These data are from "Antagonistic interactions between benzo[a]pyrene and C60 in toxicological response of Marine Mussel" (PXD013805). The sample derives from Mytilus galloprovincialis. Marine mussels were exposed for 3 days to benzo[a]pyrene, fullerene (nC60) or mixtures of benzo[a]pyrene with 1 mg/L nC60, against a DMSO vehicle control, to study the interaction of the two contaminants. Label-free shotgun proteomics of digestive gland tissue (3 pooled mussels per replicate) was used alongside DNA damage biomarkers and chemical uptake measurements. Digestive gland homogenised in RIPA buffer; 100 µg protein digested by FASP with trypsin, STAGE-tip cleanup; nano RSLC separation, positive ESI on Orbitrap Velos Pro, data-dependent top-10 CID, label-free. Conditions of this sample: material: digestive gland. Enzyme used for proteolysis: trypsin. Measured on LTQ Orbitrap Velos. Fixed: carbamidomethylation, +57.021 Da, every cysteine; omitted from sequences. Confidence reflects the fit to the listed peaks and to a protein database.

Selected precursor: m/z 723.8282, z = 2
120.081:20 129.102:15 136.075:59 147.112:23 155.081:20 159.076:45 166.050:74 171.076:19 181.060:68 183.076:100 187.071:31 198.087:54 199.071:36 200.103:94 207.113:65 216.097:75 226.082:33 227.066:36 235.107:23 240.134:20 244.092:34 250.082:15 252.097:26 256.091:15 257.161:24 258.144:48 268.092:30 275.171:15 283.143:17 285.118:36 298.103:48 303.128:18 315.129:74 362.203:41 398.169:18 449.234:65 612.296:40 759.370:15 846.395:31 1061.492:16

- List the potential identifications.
  AQDASQSFYSSQK - secure

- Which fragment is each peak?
  183.076 → b(2)-17
200.103 → b(2)
216.097 → SQ internal
315.129 → b(3)
207.113 → SF-28 internal
449.234 → y(4)
136.075 → imm(Y)
198.087 → SQ-18 internal
258.144 → y(2)-17
298.103 → b(3)-17
159.076 → AS internal
362.203 → y(3)
612.296 → y(5)
285.118 → SQS-18 internal
244.092 → QD internal
187.071 → DA internal
846.395 → y(7)
257.161 → y(2)-18
147.112 → y(1)
235.107 → SF internal
120.081 → imm(F)
303.128 → SQS internal
398.169 → SFY internal
1061.492 → y(9)
129.102 → y(1)-18
275.171 → y(2)
759.370 → y(6)

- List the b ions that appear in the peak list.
  b2 and b3.